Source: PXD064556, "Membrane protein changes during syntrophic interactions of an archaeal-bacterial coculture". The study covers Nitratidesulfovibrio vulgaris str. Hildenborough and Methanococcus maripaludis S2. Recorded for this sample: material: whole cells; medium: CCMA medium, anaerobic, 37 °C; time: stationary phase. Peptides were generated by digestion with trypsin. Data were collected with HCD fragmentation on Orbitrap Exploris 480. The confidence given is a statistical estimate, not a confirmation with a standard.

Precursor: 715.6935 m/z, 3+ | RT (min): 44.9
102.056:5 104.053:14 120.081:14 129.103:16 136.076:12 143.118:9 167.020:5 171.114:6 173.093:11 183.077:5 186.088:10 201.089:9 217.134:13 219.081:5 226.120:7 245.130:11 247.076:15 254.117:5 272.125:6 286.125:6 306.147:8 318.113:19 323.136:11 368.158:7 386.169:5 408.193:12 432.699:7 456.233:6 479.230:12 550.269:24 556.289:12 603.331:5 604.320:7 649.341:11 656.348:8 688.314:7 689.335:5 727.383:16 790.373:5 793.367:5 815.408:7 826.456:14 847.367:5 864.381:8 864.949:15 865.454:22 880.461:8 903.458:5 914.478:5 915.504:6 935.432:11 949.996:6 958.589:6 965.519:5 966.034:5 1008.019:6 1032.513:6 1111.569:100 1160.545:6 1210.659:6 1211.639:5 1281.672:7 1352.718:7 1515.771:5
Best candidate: MDAVVENLLQELADGRDEK - high
Modified residues: none | Molecular formula: C89H149N25O34S | Intensity explained: 23% | Cleavages seen: 8 of 18 | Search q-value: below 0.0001 | Taxon: Nitratidesulfovibrio vulgaris | Order taken from the database: M1-D2, E6-L9, A13-K19
Peak identities: immonium E at 102.056, immonium M at 104.053, y_1-H2O at 129.103, a_2 at 219.081, b_2 at 247.076, b_3 at 318.113, y_7 at 790.373, y_14++ at 815.408, y_15++ at 864.949, y_15++ 13C at 865.454, y_8 at 903.458, y_16++ at 914.478, y_17++ at 949.996, y_9 at 1032.513, y_10 at 1160.545